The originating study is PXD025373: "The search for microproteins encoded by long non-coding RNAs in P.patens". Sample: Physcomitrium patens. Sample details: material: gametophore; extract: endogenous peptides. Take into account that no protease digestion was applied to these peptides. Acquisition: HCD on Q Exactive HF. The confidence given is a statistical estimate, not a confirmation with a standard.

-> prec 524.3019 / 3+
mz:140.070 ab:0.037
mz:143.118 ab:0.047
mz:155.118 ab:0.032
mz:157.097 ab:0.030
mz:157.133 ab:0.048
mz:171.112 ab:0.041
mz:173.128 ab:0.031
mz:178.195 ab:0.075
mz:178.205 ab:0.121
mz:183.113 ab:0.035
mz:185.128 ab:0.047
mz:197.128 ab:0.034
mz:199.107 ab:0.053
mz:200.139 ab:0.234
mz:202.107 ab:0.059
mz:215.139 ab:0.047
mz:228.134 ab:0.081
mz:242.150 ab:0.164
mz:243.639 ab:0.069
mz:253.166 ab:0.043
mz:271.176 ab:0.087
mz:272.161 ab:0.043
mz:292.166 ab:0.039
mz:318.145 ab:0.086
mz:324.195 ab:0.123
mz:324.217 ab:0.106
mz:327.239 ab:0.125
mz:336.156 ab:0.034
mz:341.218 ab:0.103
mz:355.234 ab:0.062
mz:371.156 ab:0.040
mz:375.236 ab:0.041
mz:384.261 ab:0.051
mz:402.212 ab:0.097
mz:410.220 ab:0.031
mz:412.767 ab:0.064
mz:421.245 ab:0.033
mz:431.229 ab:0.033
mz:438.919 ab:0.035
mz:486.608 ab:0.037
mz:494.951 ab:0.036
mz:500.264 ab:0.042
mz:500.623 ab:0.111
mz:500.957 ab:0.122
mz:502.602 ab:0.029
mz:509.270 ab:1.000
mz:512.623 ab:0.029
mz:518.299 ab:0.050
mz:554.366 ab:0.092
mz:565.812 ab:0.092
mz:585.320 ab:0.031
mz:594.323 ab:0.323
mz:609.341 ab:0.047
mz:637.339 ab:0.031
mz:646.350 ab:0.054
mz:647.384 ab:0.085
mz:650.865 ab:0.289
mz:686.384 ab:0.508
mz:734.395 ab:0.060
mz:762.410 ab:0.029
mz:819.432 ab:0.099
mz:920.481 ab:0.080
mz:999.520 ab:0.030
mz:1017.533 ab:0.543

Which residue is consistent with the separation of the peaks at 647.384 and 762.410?
The spacing comes out at 115.026. That corresponds to aspartate (D), residue mass 115.027.

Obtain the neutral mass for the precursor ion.
1569.884 Da, which is the difference m/z − 1.00728 multiplied by 3.

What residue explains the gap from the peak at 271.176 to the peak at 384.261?
Peak-to-peak difference 113.085; matches leucine or isoleucine (L/I), residue mass 113.084.

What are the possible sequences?
AKALGLPTGDGSKSRL
Confidence: very high, 99%

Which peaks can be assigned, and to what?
{"y3 +SRL": 375.236, "y6 +GSK": 647.384, "y6 2+": 324.195, "y7 +D": 762.410, "y8 +G": 819.432, "y8 2+": 410.220, "y9 +T": 920.481, "y10 +P": 1017.533, "y10 2+": 509.270, "y11 2+ +L": 565.812, "y12 2+ +G": 594.323, "y13 2+ +L": 650.865, "y14 2+ +A": 686.384, "y15 3+ +K": 500.623, "b2 +AK": 200.139, "b3 +A": 271.176, "b4 +L": 384.261, "b6 +GL": 554.366, "y10-H2O": 999.520, "y10-H2O 2+": 500.264, "y12-H2O 2+": 585.320, "b2-NH3": 183.113, "b3-H2O": 253.166, "parent-H2O 3+": 518.299, "int LG-CO": 143.118, "int AL-CO": 157.133, "int LG": 171.112, "int AL": 185.128, "int PT": 199.107, "int ALG": 242.150, "int ALGL": 355.234, "int PTGD": 371.156, "y15 3+ isotope": 500.957}